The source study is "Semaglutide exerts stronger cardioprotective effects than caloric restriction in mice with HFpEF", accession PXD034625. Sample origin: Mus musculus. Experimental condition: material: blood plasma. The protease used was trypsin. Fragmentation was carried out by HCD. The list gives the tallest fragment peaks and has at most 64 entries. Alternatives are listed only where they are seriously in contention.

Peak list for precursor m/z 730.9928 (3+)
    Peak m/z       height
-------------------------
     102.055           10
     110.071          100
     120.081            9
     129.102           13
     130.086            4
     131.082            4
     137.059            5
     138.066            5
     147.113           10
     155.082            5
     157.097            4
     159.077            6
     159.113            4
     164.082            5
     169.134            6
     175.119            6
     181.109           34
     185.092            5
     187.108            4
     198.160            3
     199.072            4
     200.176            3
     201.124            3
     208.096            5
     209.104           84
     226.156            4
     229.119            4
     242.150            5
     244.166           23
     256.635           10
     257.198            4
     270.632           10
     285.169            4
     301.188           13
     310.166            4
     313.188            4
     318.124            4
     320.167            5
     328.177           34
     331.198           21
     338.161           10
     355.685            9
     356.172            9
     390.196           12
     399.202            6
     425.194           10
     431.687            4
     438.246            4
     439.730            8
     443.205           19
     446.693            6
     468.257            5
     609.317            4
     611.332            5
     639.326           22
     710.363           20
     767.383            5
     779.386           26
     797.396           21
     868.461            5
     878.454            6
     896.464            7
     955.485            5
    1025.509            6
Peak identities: no assignments
First choice: unknown